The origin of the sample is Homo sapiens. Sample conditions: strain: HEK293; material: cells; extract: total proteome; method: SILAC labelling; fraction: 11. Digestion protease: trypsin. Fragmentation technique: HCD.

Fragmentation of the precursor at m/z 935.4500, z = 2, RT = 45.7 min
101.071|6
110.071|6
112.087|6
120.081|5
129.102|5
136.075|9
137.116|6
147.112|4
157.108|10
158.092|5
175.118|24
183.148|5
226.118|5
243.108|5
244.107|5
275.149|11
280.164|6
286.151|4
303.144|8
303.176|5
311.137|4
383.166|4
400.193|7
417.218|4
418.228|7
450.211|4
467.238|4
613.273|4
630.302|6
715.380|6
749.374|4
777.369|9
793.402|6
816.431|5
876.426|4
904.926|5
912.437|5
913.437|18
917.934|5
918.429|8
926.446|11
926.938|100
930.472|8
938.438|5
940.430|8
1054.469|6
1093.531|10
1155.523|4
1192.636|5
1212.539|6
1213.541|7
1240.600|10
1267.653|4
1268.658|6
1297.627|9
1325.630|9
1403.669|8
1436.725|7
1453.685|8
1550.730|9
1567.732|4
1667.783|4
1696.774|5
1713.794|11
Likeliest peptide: RYFYFYNTGLQNQR
Assignment confidence: almost certain
Modified residues: none
Theoretical neutral mass: 1868.8958 Da
Explained intensity: 76%
Taxon: Homo sapiens
Order not shown by the fragments: none
Labelled peaks: 101.071 imm(Q), 112.087 imm(R-17), 120.081 imm(F), 136.075 imm(Y), 157.108 y1-18, 158.092 y1-17, 175.118 y1, 243.108 internal QN, 286.151 y2-17, 303.144 b2-17, 303.176 y2, 311.137 internal YF, 400.193 y3-17, 417.218 y3, 450.211 b3-17, 467.238 b3, 613.273 b4-17, 630.302 b4, 715.380 y6, 749.374 a5, 777.369 b5, 816.431 y7, 912.437 a6, 913.437 y8-17, 926.446 prec-18^2, 926.938 prec-17^2, 930.472 y8, 940.430 b6, 1054.469 b7, 1093.531 y9, 1155.523 b8, 1212.539 b9, 1213.541 b9 13C, 1240.600 y10, 1297.627 a10, 1325.630 b10, 1403.669 y11, 1453.685 b11, 1550.730 y12, 1567.732 b12, 1696.774 y13-17, 1713.794 y13